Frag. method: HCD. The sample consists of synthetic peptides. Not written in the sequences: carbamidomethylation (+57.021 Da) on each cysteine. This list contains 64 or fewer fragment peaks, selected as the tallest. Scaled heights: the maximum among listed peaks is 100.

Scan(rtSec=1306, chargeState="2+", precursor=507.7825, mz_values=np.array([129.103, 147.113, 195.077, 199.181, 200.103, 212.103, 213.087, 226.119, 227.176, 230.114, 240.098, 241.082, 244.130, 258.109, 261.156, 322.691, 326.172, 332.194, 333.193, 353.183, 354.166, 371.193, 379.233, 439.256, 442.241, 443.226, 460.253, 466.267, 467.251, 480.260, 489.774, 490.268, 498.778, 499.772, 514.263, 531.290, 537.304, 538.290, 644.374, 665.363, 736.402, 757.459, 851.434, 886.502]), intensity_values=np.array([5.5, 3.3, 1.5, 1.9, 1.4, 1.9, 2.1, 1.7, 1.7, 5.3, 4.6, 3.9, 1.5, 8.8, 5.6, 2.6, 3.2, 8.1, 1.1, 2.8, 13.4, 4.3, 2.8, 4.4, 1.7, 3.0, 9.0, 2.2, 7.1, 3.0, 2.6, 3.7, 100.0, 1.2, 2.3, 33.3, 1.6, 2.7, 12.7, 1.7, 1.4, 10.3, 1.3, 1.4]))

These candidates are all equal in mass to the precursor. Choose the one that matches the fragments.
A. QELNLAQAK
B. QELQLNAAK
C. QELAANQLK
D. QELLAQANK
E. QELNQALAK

Answer: D, QELLAQANK. Matches among the b and y ions: 8 for A, 8 for B, 8 for C, 12 for D and 8 for E.

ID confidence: confident, 99%
Fragment annotation: 498.778 precursor-H2O++; 531.290 y(5); 354.166 b(3)-NH3; 644.374 y(6); 757.459 y(7); 460.253 y(4); 258.109 b(2); 332.194 y(3); 467.251 b(4)-NH3; 261.156 y(2); 129.103 y(1)-H2O; 230.114 a(2); 240.098 b(2)-H2O; 371.193 b(3); 241.082 b(2)-NH3; 147.113 y(1); 443.226 y(4)-NH3; 353.183 b(3)-H2O; 379.233 y(7)++; 538.290 b(5)-NH3; 322.691 y(6)++; 514.263 y(5)-NH3; 466.267 b(4)-H2O; 199.181 internal LL-CO; 442.241 y(4)-H2O; 665.363 b(6)-H2O; 227.176 internal LL; 537.304 b(5)-H2O; 244.130 y(2)-NH3; 886.502 y(8); 736.402 b(7)-H2O; 200.103 internal AQ; 851.434 b(8)-NH3